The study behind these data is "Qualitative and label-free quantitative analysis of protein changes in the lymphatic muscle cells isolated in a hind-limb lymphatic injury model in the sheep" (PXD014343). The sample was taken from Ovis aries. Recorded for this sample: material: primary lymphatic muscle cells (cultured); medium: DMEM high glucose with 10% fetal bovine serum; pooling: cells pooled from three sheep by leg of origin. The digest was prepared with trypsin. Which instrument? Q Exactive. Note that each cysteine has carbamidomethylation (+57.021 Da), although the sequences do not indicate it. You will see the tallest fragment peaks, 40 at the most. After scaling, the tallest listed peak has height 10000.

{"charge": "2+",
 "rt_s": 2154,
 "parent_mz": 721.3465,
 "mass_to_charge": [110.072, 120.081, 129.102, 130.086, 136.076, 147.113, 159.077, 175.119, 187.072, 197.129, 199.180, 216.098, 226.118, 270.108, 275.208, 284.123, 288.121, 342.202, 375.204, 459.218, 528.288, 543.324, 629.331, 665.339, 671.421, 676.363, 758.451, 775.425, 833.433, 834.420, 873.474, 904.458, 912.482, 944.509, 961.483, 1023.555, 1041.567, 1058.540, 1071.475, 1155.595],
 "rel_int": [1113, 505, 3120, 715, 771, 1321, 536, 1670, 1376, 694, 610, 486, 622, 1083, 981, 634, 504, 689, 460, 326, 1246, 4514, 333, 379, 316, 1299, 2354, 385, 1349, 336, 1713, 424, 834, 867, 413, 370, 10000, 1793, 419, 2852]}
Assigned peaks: 175.119 y1 | 528.288 y6 | 833.433 y9 | 904.458 y10 | 961.483 y11 | 1058.540 y12 | 1155.595 y13 | 226.118 PGA internal | 120.081 imm F
Putative peptide: GDGGPPGATGFPGAAGR - probable, 90%
Chemical formula: C61H92N20O21 | Calculated monoisotopic mass: 1440.6746 Da | Error: +2.7 ppm | Share of listed intensity explained: 22% | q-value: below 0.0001 | Taxon: Ovis aries | Observed mass: 1440.678 Da | Residues whose order the peaks leave open: G1-G4, T9-F11, P12-G16